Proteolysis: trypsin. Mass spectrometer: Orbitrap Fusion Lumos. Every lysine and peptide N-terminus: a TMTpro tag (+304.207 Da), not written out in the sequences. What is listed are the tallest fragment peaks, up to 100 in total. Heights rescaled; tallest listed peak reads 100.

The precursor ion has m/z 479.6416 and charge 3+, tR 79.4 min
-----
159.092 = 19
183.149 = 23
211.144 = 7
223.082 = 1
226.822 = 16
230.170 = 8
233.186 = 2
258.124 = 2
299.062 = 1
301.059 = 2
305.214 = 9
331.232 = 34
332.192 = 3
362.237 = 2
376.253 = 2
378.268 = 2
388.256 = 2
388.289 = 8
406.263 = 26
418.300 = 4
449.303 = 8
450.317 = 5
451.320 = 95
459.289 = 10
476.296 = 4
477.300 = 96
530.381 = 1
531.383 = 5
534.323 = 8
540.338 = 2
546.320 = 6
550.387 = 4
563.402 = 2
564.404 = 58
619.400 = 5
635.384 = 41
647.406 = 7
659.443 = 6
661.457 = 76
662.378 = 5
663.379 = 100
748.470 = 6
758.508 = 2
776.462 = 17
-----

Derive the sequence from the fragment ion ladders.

The neutral mass calculated from the precursor m/z 479.6416 and charge 3+ is 1435.903 Da.

y ladder as read from the C-terminus, with water plus a proton (19.018) as the base:
y1 451.320: +432.302 = K(+304.21)
y2 564.404: +113.084 = L/I
y3 661.457: +97.053 = P
From: last y ion; to: whole peptide (MH+); difference: 775.45 = a gap that this step does not resolve

b series, N-terminal end first, starting from the mass of a proton (1.007):
b1 406.263: +405.256 = T with the terminal +304.21
b2 477.300: +71.037 = A
b3 663.379: +186.079 = W
b4 776.462: +113.083 = L/I
Between the last b ion and the whole peptide (MH+ - H2O): 642.44 = a gap that this step does not resolve

The matched sequence, TAWIPLK, has a theoretical mass of 1435.905 Da. The ladders do not distinguish L from I.

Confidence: 99%
Peak identities: 451.320 is y1 +K, 564.404 is y2 +L, 661.457 is y3 +P, 331.232 is y3(2+), 406.263 is b1 +T, 477.300 is b2 +A, 663.379 is b3 +W, 776.462 is b4 +I, 459.289 is b2-H2O, 378.268 is a1, 449.303 is a2, 635.384 is a3, 748.470 is a4, 183.149 is IP-CO internal, 211.144 is IP internal, 258.124 is AW internal, 159.092 is imm W, 305.214 is tag ion